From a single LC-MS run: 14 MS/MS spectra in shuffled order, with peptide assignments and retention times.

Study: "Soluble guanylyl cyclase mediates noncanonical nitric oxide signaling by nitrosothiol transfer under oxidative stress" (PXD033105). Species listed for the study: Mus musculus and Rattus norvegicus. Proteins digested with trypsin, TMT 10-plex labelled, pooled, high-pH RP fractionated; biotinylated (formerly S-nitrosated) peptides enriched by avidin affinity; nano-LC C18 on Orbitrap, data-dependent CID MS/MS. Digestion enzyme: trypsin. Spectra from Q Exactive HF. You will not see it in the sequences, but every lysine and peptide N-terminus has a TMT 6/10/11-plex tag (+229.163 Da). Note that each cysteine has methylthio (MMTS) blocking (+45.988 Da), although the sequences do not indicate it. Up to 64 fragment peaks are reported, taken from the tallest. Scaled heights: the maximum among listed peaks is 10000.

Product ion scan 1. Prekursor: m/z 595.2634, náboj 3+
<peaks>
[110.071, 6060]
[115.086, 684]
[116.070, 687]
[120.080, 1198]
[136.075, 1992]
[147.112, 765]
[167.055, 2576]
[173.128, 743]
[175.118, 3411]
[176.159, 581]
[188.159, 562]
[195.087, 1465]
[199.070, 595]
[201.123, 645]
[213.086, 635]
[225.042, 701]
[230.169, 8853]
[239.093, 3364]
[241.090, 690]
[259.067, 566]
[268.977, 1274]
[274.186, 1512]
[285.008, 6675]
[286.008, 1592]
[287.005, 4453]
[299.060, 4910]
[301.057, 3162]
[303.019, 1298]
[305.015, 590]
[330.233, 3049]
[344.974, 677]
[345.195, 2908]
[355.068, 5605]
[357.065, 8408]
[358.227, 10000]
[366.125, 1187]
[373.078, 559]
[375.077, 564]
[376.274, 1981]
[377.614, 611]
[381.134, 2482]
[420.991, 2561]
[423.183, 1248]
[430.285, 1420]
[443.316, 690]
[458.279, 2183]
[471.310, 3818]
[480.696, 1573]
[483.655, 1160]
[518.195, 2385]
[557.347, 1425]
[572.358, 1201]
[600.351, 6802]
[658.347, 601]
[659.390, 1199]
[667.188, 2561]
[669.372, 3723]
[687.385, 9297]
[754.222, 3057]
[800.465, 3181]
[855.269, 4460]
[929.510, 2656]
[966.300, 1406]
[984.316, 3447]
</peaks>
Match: QIESIETSCHGCR (very high)
What each peak is: b1 (358.227); b4 (687.385); intact tag (230.169); b3 (600.351); immonium H (110.071); y7 (855.269); b2 (471.310); b4-H2O (669.372); y8 (984.316); y1 (175.118); b5 (800.465); y6 (754.222); a1 (330.233); b6 (929.510); y5 (667.188); y3 (381.134); y4 (518.195); internal-HG (195.087); y8-H2O (966.300); a3 (572.358); a4 (659.390); y8-H2O++ (483.655); internal-SI-CO (173.128); a2 (443.316); internal-SI (201.123); y6++ (377.614)
tR = 128.3 min

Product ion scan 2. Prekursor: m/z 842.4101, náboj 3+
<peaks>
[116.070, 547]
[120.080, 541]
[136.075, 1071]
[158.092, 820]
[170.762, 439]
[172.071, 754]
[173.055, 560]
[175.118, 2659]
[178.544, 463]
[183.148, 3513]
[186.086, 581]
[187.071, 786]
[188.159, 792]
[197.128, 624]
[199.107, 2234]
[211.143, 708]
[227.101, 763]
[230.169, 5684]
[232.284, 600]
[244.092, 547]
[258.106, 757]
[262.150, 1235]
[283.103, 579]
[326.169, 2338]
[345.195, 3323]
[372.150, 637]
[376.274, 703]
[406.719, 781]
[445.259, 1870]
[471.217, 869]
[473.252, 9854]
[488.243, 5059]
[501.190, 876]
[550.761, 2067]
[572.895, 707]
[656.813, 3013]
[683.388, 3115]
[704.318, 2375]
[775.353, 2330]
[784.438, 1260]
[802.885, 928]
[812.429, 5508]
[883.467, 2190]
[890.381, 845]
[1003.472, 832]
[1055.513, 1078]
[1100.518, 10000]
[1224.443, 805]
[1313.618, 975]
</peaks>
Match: DQPLEADGQELPLDASEPESR (very high)
What each peak is: y10 (1100.518); b2 (473.252); intact tag (230.169); b5 (812.429); y4 (488.243); internal-PL-CO (183.148); b1 (345.195); b4 (683.388); y1 (175.118); y6 (704.318); internal-PLD (326.169); y7 (775.353); internal-EP-CO (199.107); b6 (883.467); y10++ (550.761); a2 (445.259); a5 (784.438); y2 (262.150); b8 (1055.513); y4-NH3 (471.217); y8 (890.381); y9 (1003.472); y1-NH3 (158.092); internal-AD (187.071); internal-EP (227.101); internal-QE (258.106); internal-PL (211.143); internal-ADGQ (372.150); internal-GQ (186.086); internal-DG (173.055); internal-ADG (244.092)
tR = 151.7 min

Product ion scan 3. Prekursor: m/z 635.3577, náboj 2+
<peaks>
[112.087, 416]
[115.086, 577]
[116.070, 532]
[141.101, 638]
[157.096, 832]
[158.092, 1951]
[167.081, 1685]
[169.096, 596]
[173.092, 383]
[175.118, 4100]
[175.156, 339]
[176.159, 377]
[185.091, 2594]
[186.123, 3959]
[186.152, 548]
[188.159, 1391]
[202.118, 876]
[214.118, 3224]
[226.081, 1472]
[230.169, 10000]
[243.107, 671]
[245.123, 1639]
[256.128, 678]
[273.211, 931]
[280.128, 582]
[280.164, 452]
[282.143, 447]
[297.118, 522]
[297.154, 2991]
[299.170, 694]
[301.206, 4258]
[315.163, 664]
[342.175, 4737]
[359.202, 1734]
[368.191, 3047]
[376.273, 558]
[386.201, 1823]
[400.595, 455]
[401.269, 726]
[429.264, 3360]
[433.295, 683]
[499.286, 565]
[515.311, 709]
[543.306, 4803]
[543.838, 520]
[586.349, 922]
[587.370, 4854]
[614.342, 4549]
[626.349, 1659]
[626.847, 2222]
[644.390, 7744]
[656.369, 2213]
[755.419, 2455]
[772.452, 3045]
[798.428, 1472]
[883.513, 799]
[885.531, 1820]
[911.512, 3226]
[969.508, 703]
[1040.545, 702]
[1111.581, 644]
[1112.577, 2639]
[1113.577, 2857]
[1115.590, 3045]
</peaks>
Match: AQNAPSLPSR (very high)
What each peak is: intact tag (230.169); b3 (543.306); y3-NH3 (342.175); b4 (614.342); b1 (301.206); y1 (175.118); b2 (429.264); b7 (911.512); parent-NH3++ (626.847); y6 (656.369); y1-NH3 (158.092); y3 (359.202); parent-H2O++ (626.349); y2-NH3 (245.123); b6 (798.428); a1 (273.211); a4 (586.349); a7 (883.513); a2 (401.269); a3 (515.311); y9 (969.508); internal-APS (256.128); y5++ (280.164); immonium R-NH3 (112.087)
tR = 78.0 min

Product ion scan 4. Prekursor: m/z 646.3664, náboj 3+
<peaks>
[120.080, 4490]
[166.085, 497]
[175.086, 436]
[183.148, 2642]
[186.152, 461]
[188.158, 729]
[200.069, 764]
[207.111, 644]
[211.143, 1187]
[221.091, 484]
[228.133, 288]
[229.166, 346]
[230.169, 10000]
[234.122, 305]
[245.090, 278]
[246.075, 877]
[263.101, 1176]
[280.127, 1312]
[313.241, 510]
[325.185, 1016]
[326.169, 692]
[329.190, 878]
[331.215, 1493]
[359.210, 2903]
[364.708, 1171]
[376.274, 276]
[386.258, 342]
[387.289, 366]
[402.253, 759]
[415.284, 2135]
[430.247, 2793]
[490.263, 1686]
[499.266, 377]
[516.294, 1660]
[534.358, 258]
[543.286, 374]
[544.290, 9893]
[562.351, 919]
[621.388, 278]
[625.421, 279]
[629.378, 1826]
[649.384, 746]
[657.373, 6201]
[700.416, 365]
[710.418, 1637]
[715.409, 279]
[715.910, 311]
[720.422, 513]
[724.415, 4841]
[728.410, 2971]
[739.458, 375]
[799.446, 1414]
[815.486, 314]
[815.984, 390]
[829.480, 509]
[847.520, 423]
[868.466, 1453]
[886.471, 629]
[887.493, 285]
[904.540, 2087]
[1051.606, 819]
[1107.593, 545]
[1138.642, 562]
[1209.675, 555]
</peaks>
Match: EANLAASFGKPINF (very high)
What each peak is: intact tag (230.169); b3 (544.290); b4 (657.373); b10++ (724.415); immonium F (120.080); b5 (728.410); b1 (359.210); b2 (430.247); internal-PI-CO (183.148); internal-GK (415.284); y6 (904.540); a4 (629.378); y4 (490.263); a3 (516.294); a1 (331.215); b7-H2O (868.466); b6 (799.446); y2 (280.127); internal-PI (211.143); y2-NH3 (263.101); internal-PIN (325.185); internal-FGK (562.351); y7 (1051.606); a2 (402.253); internal-SFGK (649.384); b7 (886.471); y8 (1138.642); y9 (1209.675); b12++ (829.480); y1 (166.085); y5 (847.520); internal-GK-CO (387.289); a5 (700.416); b10-H2O++ isotope (715.910); internal-NL (228.133); b10-H2O++ (715.409); internal-GKPI (625.421)
tR = 167.5 min

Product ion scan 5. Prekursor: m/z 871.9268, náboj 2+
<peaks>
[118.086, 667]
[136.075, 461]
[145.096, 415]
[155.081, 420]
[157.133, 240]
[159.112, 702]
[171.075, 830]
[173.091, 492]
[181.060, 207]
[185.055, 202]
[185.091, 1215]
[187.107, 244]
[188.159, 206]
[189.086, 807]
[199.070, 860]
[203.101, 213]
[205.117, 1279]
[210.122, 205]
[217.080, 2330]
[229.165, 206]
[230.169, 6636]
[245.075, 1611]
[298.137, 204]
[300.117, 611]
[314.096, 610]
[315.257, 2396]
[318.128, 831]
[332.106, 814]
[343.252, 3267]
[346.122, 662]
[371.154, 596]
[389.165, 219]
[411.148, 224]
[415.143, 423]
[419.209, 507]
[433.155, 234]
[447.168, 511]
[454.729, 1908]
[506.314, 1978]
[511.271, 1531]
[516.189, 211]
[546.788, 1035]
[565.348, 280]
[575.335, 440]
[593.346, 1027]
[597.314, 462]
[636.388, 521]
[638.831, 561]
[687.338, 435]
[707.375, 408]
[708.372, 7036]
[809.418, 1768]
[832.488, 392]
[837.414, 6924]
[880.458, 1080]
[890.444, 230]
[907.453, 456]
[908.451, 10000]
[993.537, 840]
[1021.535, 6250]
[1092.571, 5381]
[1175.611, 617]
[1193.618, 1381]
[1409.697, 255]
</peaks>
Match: IYSDEALATTDESV (very high)
What each peak is: b6 (908.451); b4 (708.372); b5 (837.414); intact tag (230.169); b7 (1021.535); b8 (1092.571); b1 (343.252); a1 (315.257); internal-TD (217.080); b2 (506.314); a5 (809.418); internal-DE (245.075); b9 (1193.618); y2 (205.117); internal-TT-H2O (185.091); a6 (880.458); b3 (593.346); internal-TD-H2O (199.070); a7 (993.537); internal-TTD (318.128); internal-SDE (332.106); internal-TD-CO (189.086); y1 (118.086); internal-TDE (346.122); b9-H2O (1175.611); internal-TTD-H2O (300.117); internal-SDE-H2O (314.096); internal-TTDE (447.168); internal-AT (173.091); immonium Y (136.075); b3-H2O (575.335); internal-AT-H2O (155.081); internal-AT-CO (145.096); a3 (565.348); b11 (1409.697); y2-H2O (187.107); internal-TDES (433.155); b6-H2O (890.444); internal-ATTD (389.165); internal-TT (203.101)
tR = 166.2 min

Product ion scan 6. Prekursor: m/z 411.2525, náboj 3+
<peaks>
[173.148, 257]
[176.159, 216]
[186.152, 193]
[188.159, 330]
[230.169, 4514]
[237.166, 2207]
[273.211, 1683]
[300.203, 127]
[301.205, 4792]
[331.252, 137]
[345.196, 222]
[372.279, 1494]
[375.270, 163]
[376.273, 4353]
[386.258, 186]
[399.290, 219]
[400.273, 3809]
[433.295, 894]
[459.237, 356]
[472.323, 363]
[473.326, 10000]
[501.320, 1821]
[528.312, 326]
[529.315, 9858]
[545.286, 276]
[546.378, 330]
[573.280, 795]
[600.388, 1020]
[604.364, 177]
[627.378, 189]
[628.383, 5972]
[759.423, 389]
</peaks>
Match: AVEVMPK (very high)
What each peak is: y2 (473.326); b3 (529.315); b4 (628.383); b1 (301.205); intact tag (230.169); y1 (376.273); b2 (400.273); y2++ (237.166); a3 (501.320); a1 (273.211); a2 (372.279); a4 (600.388); b5 (759.423); y3 (604.364)
tR = 111.5 min

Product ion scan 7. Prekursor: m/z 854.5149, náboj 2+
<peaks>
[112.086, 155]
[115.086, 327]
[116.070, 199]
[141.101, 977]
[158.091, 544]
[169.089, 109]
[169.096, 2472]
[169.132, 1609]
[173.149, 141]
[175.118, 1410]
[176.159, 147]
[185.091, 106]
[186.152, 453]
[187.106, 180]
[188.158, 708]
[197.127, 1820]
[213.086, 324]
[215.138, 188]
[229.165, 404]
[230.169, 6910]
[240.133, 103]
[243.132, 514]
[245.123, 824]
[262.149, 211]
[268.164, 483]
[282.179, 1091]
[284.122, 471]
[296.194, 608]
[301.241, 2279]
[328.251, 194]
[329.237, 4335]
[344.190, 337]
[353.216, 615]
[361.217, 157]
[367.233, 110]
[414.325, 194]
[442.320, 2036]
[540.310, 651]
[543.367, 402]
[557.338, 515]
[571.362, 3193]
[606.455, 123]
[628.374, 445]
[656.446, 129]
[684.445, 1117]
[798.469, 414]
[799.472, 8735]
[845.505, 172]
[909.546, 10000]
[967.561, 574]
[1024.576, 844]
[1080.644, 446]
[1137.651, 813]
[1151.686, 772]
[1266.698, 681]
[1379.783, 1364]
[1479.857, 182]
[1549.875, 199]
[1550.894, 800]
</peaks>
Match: VLELDPALAPVVSR (high)
What each peak is: y9 (909.546); b5 (799.472); intact tag (230.169); b1 (329.237); b3 (571.362); internal-PA (169.096); a1 (301.241); b2 (442.320); internal-PV (197.127); internal-PV-CO (169.132); y1 (175.118); y13 (1379.783); b4 (684.445); internal-PAL (282.179); internal-PA-CO (141.101); y10 (1024.576); y2-NH3 (245.123); y11 (1137.651); b9 (1151.686); y12 (1266.698); y5-NH3 (540.310); internal-PALA (353.216); internal-PVV (296.194); b7 (967.561); y1-NH3 (158.091); y5 (557.338); internal-LE (243.132); internal-APV (268.164); internal-DPA (284.122); b8 (1080.644); y6 (628.374); a3 (543.367); y3-NH3 (344.190); internal-DP (213.086); y2 (262.149); a2 (414.325); internal-LE-CO (215.138); internal-VS (187.106); parent-H2O++ (845.505); y3 (361.217); immonium R-NH3 (112.086); internal-APVV (367.233); internal-DP-CO (185.091)
tR = 168.6 min

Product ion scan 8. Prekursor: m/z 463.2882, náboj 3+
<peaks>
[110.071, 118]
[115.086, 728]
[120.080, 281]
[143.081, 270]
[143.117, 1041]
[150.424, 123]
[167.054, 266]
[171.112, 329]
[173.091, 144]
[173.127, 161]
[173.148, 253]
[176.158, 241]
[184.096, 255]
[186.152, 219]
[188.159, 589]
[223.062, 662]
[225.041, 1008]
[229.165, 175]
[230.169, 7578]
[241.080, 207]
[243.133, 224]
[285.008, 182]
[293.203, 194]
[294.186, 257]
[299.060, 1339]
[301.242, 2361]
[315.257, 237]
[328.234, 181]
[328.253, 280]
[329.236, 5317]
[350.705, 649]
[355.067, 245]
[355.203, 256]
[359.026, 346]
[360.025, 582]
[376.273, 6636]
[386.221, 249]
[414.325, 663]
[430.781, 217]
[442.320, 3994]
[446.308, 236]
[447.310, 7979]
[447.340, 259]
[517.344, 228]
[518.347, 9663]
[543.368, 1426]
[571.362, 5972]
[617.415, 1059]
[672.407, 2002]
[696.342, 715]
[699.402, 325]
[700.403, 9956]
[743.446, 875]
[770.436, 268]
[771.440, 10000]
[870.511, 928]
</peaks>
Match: VLEEAVAAK (very high)
What each peak is: b5 (771.440); b4 (700.403); y3 (518.347); y2 (447.310); intact tag (230.169); y1 (376.273); b3 (571.362); b1 (329.236); b2 (442.320); a1 (301.242); a4 (672.407); a3 (543.368); y4 (617.415); internal-AV-CO (143.117); b6 (870.511); a5 (743.446); internal-AA-CO (115.086); a2 (414.325); internal-AV (171.112); internal-AA (143.081); internal-LE (243.133)
tR = 136.7 min

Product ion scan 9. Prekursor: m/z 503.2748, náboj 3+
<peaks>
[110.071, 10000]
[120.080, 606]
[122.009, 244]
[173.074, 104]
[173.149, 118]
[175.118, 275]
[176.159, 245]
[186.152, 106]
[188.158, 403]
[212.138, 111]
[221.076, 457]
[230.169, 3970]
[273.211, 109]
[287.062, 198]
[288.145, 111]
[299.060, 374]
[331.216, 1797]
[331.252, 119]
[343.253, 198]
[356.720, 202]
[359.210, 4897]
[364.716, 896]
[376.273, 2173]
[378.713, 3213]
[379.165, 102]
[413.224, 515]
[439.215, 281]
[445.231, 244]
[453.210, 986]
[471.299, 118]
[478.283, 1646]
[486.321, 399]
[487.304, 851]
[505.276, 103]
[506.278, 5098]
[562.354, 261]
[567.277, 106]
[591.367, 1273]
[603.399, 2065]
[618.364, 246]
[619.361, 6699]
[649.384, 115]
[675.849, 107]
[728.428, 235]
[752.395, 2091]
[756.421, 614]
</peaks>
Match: EFLHCVQK (very high)
What each peak is: immonium H (110.071); b3 (619.361); b2 (506.278); b1 (359.210); intact tag (230.169); b4++ (378.713); y1 (376.273); y4 (752.395); y3 (603.399); a1 (331.216); a2 (478.283); a3 (591.367); b5++ (453.210); y2-NH3 (487.304); b4 (756.421); immonium F (120.080); y2-H2O (486.321); y5++ (445.231); a4 (728.428); internal-HC (287.062)
tR = 132.6 min

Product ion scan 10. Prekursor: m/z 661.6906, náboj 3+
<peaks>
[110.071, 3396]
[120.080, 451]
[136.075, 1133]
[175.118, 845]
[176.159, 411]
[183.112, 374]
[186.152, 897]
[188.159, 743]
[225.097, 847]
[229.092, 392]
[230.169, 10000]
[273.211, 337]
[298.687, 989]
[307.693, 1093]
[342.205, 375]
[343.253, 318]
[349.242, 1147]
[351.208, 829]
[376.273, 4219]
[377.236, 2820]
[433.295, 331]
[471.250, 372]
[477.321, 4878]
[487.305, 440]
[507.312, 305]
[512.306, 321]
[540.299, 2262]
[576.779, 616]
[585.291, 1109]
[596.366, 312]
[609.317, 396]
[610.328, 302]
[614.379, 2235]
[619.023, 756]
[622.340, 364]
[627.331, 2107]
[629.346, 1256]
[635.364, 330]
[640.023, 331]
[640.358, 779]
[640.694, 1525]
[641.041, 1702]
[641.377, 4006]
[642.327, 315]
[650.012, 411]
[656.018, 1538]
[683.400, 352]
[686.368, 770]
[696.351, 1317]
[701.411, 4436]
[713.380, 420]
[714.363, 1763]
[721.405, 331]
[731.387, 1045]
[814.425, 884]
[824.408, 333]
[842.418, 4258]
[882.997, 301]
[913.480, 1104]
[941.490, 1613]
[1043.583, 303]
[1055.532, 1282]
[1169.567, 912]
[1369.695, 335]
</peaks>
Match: FYSSQVNNISHTK (very high)
What each peak is: intact tag (230.169); y2 (477.321); y4 (701.411); b5 (842.418); y1 (376.273); immonium H (110.071); b1 (377.236); b2 (540.299); y3 (614.379); b3 (627.331); b4 (714.363); b6 (941.490); parent-NH3+++ (656.018); b4-H2O (696.351); b7 (1055.532); a1 (349.242); immonium Y (136.075); y3++ (307.693); y3-H2O++ (298.687); b8 (1169.567); a5 (814.425); internal-SH (225.097); y4++ (351.208); a4 (686.368); immonium F (120.080); y11-H2O++ (713.380); b3-H2O (609.317); internal-NN (229.092); y4-H2O++ (342.205); y4-H2O (683.400); b10 (1369.695); b5-H2O (824.408); a2 (512.306); y3-H2O (596.366)
tR = 107.5 min

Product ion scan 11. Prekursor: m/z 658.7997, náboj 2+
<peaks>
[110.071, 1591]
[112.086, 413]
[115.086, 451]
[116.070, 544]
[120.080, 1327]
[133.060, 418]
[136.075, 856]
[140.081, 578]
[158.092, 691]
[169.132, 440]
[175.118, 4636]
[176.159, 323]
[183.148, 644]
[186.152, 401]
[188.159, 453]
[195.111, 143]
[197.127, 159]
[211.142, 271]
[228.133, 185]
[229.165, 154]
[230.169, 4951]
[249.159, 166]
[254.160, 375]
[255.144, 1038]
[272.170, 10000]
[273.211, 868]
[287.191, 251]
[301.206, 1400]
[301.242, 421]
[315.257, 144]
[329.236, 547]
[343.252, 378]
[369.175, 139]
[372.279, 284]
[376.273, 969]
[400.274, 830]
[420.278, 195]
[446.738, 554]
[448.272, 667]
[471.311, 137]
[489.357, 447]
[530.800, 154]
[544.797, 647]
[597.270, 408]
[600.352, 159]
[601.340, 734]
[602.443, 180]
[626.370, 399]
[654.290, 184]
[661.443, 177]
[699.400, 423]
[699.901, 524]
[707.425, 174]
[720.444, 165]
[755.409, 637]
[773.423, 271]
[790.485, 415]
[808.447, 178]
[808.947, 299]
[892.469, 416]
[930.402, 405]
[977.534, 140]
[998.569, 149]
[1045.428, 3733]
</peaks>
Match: AFCGFEDPR (very high)
What each peak is: y2 (272.170); intact tag (230.169); y1 (175.118); b7 (1045.428); b1 (301.206); immonium F (120.080); y2-NH3 (255.144); a1 (273.211); y1-NH3 (158.092); b2 (448.272); immonium R-NH3 (112.086); b3 (597.270); b6 (930.402); y2-H2O (254.160); a2 (420.278); b4 (654.290)
tR = 162.0 min

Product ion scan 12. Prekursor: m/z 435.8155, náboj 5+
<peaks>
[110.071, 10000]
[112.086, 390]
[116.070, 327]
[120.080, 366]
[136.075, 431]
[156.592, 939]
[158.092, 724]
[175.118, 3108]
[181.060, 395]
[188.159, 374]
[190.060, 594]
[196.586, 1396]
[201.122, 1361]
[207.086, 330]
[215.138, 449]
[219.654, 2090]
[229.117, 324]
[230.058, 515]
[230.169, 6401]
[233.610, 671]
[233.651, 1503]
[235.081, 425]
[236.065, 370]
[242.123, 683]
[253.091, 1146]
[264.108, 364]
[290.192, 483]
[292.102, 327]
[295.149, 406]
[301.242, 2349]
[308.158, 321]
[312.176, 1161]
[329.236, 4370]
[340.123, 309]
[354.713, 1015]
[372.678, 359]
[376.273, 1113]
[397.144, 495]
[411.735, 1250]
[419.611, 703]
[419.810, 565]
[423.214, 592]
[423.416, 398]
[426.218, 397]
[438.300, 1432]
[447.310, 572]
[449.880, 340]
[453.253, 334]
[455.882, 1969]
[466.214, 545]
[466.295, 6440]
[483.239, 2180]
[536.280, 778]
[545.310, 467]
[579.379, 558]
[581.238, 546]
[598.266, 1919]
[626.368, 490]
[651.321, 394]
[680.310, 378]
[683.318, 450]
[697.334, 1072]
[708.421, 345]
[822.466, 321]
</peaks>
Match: VHLENM[+15.9949]GSHDIVDGNHR (very high)
What each peak is: immonium H (110.071); b2 (466.295); intact tag (230.169); b1 (329.236); y1 (175.118); a1 (301.242); y4 (483.239); b10+++ (455.882); y5 (598.266); b2++ (233.651); a2 (438.300); internal-DI-CO (201.122); b5++ (411.735); y2 (312.176); internal-HD (253.091); y6 (697.334); b4++ (354.713); y2++ (156.592); y1-NH3 (158.092); y4++ (242.123); y4-NH3++ (233.610); b3 (579.379); y5-NH3 (581.238); y4-NH3 (466.214); internal-GSHD (397.144); b3++ (290.192); b10++ (683.318); y2-NH3 (295.149); y3 (426.218); immonium R-NH3 (112.086); y6-NH3 (680.310); b4 (708.421); internal-DI (229.117); b5 (822.466); internal-SHD (340.123)
tR = 62.6 min

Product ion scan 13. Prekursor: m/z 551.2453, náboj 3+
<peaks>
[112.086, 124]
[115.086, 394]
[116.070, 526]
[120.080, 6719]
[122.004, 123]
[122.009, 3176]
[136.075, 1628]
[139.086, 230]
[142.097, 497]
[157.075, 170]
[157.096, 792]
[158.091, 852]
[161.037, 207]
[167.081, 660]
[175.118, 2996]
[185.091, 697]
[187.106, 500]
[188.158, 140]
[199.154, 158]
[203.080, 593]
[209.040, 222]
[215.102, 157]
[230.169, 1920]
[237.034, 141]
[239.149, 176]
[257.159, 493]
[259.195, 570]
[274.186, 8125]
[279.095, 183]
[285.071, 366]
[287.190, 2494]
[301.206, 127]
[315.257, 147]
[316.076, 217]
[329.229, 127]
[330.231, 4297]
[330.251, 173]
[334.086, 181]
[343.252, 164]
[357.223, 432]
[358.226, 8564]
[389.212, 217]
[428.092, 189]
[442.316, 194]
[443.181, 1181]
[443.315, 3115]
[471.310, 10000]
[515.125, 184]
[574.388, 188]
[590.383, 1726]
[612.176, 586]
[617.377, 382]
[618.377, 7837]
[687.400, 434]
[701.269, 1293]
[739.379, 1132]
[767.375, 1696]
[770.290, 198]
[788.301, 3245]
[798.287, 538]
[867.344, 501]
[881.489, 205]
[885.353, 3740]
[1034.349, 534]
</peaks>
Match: GAIFCPSCYDVR (very high)
What each peak is: b3 (471.310); b2 (358.226); y2 (274.186); b4 (618.377); immonium F (120.080); a2 (330.231); y7 (885.353); y6 (788.301); a3 (443.315); y1 (175.118); b1 (287.190); intact tag (230.169); a4 (590.383); b5 (767.375); immonium Y (136.075); y5 (701.269); y7++ (443.181); a5 (739.379); y1-NH3 (158.091); internal-PS-CO (157.096); internal-PS (185.091); internal-PS-H2O (167.081); internal-PSCYD (612.176); a1 (259.195); y8 (1034.349); y7-H2O (867.344); internal-DV-CO (187.106); y2-NH3 (257.159); internal-SC-CO (209.040); internal-CPS-H2O (316.076); y3 (389.212); y6-H2O (770.290); internal-CYD (428.092); internal-SCYD (515.125); internal-YD (279.095); internal-CPS (334.086); internal-DV (215.102); internal-SC (237.034); immonium R-NH3 (112.086)
tR = 169.0 min

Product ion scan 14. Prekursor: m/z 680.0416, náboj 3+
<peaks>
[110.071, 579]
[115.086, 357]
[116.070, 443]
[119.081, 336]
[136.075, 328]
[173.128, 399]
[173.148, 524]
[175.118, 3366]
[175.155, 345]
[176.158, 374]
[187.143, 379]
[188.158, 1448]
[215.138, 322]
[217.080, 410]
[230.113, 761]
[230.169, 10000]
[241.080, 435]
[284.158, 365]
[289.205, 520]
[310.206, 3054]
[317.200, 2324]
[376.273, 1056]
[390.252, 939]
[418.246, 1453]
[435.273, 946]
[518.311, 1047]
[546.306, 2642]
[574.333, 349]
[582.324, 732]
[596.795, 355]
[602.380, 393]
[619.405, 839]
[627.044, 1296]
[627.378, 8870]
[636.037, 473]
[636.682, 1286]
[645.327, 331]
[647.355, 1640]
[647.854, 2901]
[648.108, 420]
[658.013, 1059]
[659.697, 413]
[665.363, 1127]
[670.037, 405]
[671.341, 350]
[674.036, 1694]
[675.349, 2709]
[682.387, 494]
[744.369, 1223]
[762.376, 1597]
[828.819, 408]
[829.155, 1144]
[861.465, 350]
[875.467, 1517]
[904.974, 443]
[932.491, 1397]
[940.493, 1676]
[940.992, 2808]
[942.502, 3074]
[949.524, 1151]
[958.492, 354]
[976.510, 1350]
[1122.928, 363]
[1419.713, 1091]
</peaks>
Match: STQESLTIGGTDSKR (very high)
What each peak is: intact tag (230.169); y1 (175.118); y3++ (310.206); b4 (675.349); b3 (546.306); b1 (317.200); parent-H2O+++ (674.036); a4 (647.355); b5 (762.376); b6 (875.467); b2 (418.246); b14++ (932.491); b7 (976.510); b5-H2O (744.369); y7 (949.524); b12 (1419.713); a3 (518.311); a2 (390.252); y3 (619.405); y9++ (582.324); a1 (289.205); y11++ (682.387); y3-NH3 (602.380); b7-H2O (958.492); y14++ (861.465)
tR = 88.8 min